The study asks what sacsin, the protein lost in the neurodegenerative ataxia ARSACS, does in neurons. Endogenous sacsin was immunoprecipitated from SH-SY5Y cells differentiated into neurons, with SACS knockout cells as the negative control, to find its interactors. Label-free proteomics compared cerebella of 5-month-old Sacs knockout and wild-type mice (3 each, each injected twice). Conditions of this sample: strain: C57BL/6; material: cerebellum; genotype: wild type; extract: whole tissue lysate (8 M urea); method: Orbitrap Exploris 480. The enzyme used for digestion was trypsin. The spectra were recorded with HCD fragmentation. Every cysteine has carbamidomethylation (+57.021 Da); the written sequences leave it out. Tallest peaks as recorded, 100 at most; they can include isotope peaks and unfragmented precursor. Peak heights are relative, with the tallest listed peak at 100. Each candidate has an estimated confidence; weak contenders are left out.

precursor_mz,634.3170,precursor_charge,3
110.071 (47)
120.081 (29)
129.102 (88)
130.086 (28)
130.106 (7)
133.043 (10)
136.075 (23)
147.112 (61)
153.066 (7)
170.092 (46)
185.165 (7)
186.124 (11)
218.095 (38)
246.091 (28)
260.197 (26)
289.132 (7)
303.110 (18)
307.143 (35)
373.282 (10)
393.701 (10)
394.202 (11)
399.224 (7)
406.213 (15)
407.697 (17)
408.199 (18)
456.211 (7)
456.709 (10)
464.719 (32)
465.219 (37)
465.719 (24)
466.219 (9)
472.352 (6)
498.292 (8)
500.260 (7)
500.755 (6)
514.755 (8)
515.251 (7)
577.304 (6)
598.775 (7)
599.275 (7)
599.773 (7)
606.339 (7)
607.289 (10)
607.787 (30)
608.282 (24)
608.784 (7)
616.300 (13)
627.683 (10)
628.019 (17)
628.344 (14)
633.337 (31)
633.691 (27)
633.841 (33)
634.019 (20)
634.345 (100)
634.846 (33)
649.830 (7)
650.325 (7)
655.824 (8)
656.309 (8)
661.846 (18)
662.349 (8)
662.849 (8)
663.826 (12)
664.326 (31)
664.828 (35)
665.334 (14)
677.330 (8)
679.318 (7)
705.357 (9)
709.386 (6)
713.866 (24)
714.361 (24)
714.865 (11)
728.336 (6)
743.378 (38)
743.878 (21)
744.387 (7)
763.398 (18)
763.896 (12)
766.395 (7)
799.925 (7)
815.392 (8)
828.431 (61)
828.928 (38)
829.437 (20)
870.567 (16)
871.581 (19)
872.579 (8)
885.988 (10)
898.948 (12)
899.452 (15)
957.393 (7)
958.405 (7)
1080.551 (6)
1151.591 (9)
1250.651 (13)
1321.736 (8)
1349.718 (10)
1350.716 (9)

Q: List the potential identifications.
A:
#1 NMGLYGERVGAFTVVCK, 99%

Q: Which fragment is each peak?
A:
- immonium F, 120.081
- y1-H2O, 129.102
- y1-NH3, 130.086
- y1-H2O isotope, 130.106
- immonium C(cam), 133.043
- immonium Y, 136.075
- y1, 147.112
- a2, 218.095
- b2, 246.091
- y2-H2O, 289.132
- b3, 303.110
- y2, 307.143
- y3, 406.213
- internal-MGLY, 465.219
- internal-MGLY isotope, 466.219
- y12^2+, 661.846
- y12^2+ isotope, 662.349
- y12^2+ 2nd isotope, 662.849
- y13^2+, 743.378
- y13^2+ isotope, 743.878
- y13^2+ 2nd isotope, 744.387
- y14^2+, 799.925
- y15^2+, 828.431
- y15^2+ isotope, 828.928
- y15^2+ 2nd isotope, 829.437

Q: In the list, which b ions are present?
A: b2 and b3.